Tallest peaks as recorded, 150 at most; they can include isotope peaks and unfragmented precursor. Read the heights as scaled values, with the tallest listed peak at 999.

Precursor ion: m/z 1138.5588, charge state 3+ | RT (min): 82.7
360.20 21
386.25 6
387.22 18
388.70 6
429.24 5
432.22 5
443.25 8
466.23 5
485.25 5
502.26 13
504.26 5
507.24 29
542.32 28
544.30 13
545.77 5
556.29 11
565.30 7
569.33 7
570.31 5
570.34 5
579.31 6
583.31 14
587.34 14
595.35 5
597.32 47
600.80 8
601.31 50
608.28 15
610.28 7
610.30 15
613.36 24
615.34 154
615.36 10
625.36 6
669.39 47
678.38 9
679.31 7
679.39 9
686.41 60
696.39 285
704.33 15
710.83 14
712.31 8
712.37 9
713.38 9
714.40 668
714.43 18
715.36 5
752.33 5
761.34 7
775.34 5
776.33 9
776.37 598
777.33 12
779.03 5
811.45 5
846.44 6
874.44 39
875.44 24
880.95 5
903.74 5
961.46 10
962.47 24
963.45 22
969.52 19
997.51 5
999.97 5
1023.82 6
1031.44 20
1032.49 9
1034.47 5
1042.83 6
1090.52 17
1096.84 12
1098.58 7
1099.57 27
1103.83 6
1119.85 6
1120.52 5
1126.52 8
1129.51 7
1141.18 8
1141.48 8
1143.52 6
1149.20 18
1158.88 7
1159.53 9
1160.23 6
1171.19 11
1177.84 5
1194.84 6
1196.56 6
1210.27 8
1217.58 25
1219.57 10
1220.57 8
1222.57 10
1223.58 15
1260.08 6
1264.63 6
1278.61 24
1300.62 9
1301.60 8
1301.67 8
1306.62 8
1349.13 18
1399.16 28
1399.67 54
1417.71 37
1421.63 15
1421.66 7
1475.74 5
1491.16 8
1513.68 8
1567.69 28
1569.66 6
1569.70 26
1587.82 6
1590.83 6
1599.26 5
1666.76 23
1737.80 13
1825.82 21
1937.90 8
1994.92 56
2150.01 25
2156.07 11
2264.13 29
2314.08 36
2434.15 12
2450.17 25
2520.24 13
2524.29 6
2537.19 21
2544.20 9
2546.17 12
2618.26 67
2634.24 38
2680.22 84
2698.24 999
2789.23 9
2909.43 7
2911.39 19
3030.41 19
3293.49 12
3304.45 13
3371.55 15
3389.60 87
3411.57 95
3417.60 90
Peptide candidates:
1. VAFDFAAREMAPNMAEWDQKELFPVDVMR (0.40)
2. EFLKVVEEC(pam)LHPEPNAQQEVGTC(pam)FLHFK (0.20)
Different peptides fit this precursor.
Neutral mass: 3412.655 Da
Peaks accounted for (best match): 2698.24 (b23) | 776.37 (b14 2+) | 2680.22 (b23-H2O) | 601.31 (y5-H2O) | 704.33 (b7-H2O) | 710.83 (b13 2+) | 1219.57 (b21 2+) | 1937.90 (b17) | 1306.62 (b12) | 1260.08 (y21-NH3 2+) | 1120.52 (b10-H2O) | 504.26 (b9 2+)
Further peaks fit a co-eluting peptide: ATLTDLVPGTEYGVGISAVM(ox)NSQQSVPATM(ox)NAR [z=3] - 387.22 (b4) | 507.24 (y4) | 608.28 (y5) | 615.34 (b6) | 714.40 (b7) | 875.44 (y8) | 962.47 (y9) | 969.52 (b10) | 1090.52 (y10) | 1587.82 (b16) | 2909.43 (y28)

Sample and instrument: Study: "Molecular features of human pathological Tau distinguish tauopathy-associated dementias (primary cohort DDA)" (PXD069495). Taxonomy: Homo sapiens. Sample conditions: material: cerebral cortex; clinical group: chronic traumatic encephalopathy; extract: sarkosyl-insoluble fraction. Enzyme: trypsin. Spectra were acquired on timsTOF Pro.